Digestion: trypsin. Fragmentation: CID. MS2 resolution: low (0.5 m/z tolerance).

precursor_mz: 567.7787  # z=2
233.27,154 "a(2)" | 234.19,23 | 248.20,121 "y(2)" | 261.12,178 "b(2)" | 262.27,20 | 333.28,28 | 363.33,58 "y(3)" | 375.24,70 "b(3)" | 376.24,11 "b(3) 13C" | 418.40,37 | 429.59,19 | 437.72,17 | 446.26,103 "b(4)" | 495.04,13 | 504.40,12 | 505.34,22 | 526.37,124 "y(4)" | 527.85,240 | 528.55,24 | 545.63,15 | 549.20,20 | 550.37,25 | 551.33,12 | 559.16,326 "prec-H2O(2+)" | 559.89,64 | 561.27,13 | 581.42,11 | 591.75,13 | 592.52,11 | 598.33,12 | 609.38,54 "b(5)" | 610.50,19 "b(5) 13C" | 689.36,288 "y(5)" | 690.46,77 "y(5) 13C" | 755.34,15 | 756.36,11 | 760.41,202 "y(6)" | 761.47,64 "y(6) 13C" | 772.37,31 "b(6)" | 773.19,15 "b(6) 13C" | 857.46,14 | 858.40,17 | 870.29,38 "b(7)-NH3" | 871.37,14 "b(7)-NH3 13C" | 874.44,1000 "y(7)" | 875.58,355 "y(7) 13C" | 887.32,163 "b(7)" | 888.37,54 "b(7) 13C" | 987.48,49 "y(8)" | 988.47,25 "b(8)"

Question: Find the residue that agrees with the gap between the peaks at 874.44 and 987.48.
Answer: The separation is 113.04, consistent with leucine or isoleucine (L/I) at residue mass 113.08.

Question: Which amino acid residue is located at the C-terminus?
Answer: K (lysine).

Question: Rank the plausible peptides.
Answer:
* FLNAYYDTK: near certain

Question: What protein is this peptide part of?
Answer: Pyruvate, phosphate dikinase (SAMN02745229_00955, A0A1M5W8Z3, Butyrivibrio fibrisolvens), residues 789 to 797.

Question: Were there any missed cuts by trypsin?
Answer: None were missed.

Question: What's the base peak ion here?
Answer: At m/z 874.44: y(7), corresponding to the last 7 residues (NAYYDTK), charge 1+.

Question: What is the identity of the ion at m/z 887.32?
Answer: Ion: b(7). m/z: 887.32. Corresponds to the first 7 residues (FLNAYYD), charge 1+.